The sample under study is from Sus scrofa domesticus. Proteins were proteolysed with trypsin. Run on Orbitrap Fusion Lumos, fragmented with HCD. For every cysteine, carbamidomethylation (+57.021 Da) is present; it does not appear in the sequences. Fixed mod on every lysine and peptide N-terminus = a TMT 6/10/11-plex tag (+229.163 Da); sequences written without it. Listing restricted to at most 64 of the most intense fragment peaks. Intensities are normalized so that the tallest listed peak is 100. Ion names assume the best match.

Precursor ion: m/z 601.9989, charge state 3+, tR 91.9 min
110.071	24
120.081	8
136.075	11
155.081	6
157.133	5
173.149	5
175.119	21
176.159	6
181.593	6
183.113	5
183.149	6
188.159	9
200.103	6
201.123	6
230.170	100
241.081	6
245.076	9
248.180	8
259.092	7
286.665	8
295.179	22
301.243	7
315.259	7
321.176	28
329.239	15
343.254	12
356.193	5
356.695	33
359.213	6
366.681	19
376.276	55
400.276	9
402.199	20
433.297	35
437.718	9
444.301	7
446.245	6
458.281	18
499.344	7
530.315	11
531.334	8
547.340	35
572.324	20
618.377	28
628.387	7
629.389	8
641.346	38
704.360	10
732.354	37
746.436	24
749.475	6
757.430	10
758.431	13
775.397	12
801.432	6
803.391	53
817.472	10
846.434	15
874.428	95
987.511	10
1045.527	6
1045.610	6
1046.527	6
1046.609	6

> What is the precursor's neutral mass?
1802.975 Da; that is (m/z − 1.00728) times 3.

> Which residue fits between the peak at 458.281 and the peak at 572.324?
The distance between the peaks is 114.043, which fits the residue mass of asparagine (N), 114.043.

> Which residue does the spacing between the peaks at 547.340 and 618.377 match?
Spacing 71.037 -> alanine (A), residue mass 71.037.

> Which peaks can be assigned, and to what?
y1 376.276; y2 433.297; y3 547.340; y4 618.377; y6 746.436; y7 817.472; b1 329.239; b2 458.281; b3 572.324; b4 732.354; b5 803.391; b6 874.428; b7 987.511; y3-17 530.315; a1 301.243; a4 704.360; a5 775.397; a6 846.434; int AGA 200.103; whole tag 230.170

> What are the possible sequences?
VENCAALAGAANGK (0.99)

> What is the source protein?
C-type lectin domain family 3 member B (CLEC3B, A0A4X1TEJ3), residues 170 to 183.

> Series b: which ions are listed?
b1, b2, b3, b4, b5, b6 and b7.

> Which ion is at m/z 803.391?
m/z 803.391 is b5: the first 5 residues (VENCA), charge 1+.

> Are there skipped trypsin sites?
Missed sites: 0.